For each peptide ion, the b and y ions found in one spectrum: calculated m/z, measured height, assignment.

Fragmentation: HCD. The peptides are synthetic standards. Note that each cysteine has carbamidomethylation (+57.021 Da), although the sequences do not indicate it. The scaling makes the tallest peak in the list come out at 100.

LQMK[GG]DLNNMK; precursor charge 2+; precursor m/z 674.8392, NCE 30
147.113	13	y_1
242.150	77	b_2
278.153	9	y_2
373.190	7	b_3
392.196	11	y_3
488.748	4	y_7++
506.239	18	y_4
554.268	41	y_8++
615.328	3	b_4
619.323	23	y_5
730.355	4	b_5
734.350	50	y_6
957.482	3	b_7
976.488	44	y_7
1071.525	3	b_8
1107.529	100	y_8

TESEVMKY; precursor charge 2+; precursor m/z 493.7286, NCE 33
182.081	24	y_1
231.098	100	b_2
310.176	95	y_2
318.130	10	b_3
403.192	1	b_7++
441.217	48	y_3
540.285	23	y_4
546.241	4	b_5
669.328	11	y_5
756.360	87	y_6
885.402	12	y_7

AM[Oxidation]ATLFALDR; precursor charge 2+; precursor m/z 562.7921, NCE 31
175.119	26	y_1
219.080	60	b_2
290.117	18	b_3
290.146	5	y_2
391.165	10	b_4
403.230	9	y_3
474.267	25	y_4
527.273	5	y_9++
621.336	56	y_5
734.420	37	y_6
835.467	44	y_7
906.504	100	y_8

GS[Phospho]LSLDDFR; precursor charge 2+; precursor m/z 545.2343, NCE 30
175.119	5	y_1
225.027	1	b_2
322.187	47	y_2
437.214	10	y_3
552.241	32	y_4
665.325	37	y_5
752.357	100	y_6
865.441	3	y_7

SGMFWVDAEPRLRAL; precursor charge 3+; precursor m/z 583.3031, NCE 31
132.102	4	y_1
145.061	2	b_2
276.101	16	b_3
363.243	13	y_6++
423.170	3	b_4
463.283	22	y_8++
520.796	16	y_9++
570.330	56	y_10++
609.249	2	b_5
663.370	100	y_11++
725.478	2	y_6
736.904	74	y_12++
802.424	7	y_13++
830.935	5	y_14++

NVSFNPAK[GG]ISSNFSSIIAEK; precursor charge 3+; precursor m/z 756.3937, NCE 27
147.113	7	y_1
214.119	61	b_2
276.155	8	y_2
301.151	9	b_3
347.193	15	y_3
460.277	14	y_4
486.749	9	b_8++
562.262	13	b_5
660.393	9	y_6
747.425	36	y_7
769.415	6	y_13++
853.460	100	y_15++
894.493	15	y_8
910.481	26	y_16++
972.490	6	b_8
984.015	15	y_17++
1008.536	22	y_9
1027.531	92	y_18++
1085.574	4	b_9
1095.568	26	y_10
1182.600	43	y_11
1295.684	21	y_12
1537.822	4	y_13

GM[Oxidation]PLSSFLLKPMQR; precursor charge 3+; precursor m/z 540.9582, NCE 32
175.119	3	y_1
205.064	18	b_2
266.139	2	y_4++
330.187	2	y_5++
443.271	2	y_7++
516.805	2	y_8++
531.271	40	y_4
560.321	4	y_9++
603.837	34	y_10++
659.366	18	y_5
660.379	20	y_11++
708.905	100	y_12++
772.450	16	y_6
885.534	10	y_7
1032.602	5	y_8
1119.634	4	y_9
1206.666	10	y_10
1319.750	1	y_11

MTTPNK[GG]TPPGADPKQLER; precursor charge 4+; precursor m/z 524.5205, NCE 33
175.119	8	y_1
233.095	11	b_2
304.162	2	y_2
337.203	7	y_5++
385.730	89	y_6++
403.219	3	y_11+++
417.246	7	y_3
507.272	7	y_9++
545.304	26	y_4
555.799	65	y_10++
587.980	18	y_15+++
604.325	100	y_11++
621.662	4	y_16+++
654.849	5	y_12++
655.345	5	y_17+++
673.399	9	y_5
770.452	43	y_6
881.466	2	y_15++
885.479	4	y_7
888.424	5	b_7
956.516	3	y_8
1013.537	7	y_9
1110.590	12	y_10
1207.643	4	y_11

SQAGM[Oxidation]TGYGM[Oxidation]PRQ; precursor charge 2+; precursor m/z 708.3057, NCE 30
147.076	6	y_1
216.098	37	b_2
287.135	8	b_3
303.178	3	y_2
344.156	11	b_4
400.230	100	y_3
491.192	9	b_5
536.731	11	y_9++
547.266	13	y_4
565.242	8	y_10++
592.240	12	b_6
600.760	5	y_11++
604.287	70	y_5
635.271	15	b_12++
649.261	3	b_7
767.350	34	y_6
812.324	4	b_8
824.372	93	y_7
925.420	86	y_8
1016.381	3	b_10
1072.455	17	y_9
1129.476	46	y_10
1200.514	7	y_11

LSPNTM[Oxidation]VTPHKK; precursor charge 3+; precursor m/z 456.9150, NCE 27
147.113	2	y_1
201.123	21	b_2
255.163	1	y_4++
275.208	3	y_2
412.267	1	y_3
479.263	3	y_8++
509.319	12	y_4
536.284	7	y_9++
584.811	100	y_10++
610.367	4	y_5
628.327	19	y_11++
660.302	2	b_6
709.436	2	y_6
856.471	1	y_7
957.519	4	y_8
1071.562	1	y_9